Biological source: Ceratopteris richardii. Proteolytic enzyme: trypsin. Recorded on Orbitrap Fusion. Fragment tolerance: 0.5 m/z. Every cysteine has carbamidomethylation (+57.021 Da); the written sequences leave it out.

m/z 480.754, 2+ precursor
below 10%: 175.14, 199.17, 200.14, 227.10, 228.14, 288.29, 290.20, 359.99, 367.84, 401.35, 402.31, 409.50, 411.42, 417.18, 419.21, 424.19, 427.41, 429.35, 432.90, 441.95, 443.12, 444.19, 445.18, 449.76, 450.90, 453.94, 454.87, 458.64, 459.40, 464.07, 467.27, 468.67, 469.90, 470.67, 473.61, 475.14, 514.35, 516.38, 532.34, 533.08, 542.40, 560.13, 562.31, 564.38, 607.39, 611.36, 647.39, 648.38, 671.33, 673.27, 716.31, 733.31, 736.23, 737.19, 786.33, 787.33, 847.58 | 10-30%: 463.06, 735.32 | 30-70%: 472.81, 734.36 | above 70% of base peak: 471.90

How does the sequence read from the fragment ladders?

The precursor ion (m/z 480.754, charge 2+) has a neutral mass of 959.493 Da.

y-ion series, C-terminus onward, starting at 19.018 (water plus a proton):
y ion 419.21: +400.19 = an open gap
y ion 647.39: +228.18 = a gap consistent with D + L/I, or E + V, or M + P, or N + N
y ion 734.36: +86.97 = S
Step from the final y ion to the whole peptide (MH+): 226.14 = a gap consistent with E + P, or L/I + L/I

The b ions, taken from the N-terminus, build up from a proton (1.007):
b2 227.10: +226.09 = a gap consistent with E + P, or L/I + L/I
b4 429.35: +202.25 = a gap consistent with A + M, or D + S, or T + T

Between the cleavages of b 429.35 and y 647.39, by the precursor mass: 115.23 = D
Between the cleavages of b 429.35 and y 419.21, by the precursor mass: 112.95 = L/I

Result: <226.09>SDL<400.19>, incomplete where a mass is shown. Mass does not tell L from I, so L stands for either.

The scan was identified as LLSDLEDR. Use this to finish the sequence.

LL accounts for the 226.09 gap (calc. 226.168).
EDR accounts for the 400.19 gap (calc. 400.171).
Whole peptide: calculated 959.492 Da, measured 959.493.

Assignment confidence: high
What each peak is: 199.17 is a2, 227.10 is b2, 419.21 is y3, 429.35 is b4, 471.90 is p-H2O++, 647.39 is y5, 648.38 is y5 iso1, 734.36 is y6, 735.32 is y6 iso1